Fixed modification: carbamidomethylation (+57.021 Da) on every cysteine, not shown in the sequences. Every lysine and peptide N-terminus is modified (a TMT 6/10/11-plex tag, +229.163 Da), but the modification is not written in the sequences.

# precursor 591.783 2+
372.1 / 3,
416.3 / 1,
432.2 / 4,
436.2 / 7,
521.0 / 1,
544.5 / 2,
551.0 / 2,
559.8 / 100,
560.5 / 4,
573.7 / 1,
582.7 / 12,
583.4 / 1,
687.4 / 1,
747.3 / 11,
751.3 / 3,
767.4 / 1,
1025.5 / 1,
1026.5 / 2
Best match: SDVTDNM[Oxidation]R
Chance of being right: 0.70
Lower-ranked matches: something unlisted, probability 0.30
Interpreted peaks: 432.2 is b(2) | 436.2 is y(3) | 582.7 is parent-H2O 2+ | 747.3 is b(5) | 751.3 is y(6)

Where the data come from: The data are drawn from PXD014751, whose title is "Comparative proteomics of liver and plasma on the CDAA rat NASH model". Sample: Rattus norvegicus. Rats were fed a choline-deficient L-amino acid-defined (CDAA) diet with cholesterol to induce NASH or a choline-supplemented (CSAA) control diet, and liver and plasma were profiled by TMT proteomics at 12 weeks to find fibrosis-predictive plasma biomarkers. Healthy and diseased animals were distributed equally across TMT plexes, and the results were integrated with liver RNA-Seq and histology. Recorded for this sample: strain: Han Wistar (RjHan:WI); time: 12 weeks on diet; diet: CDAA and CSAA animals mixed in one TMT plex. Proteins were subjected to digestion with trypsin. The spectra come from Orbitrap Fusion Lumos, and fragmentation was by CID. Fragment tolerance: 0.5 m/z.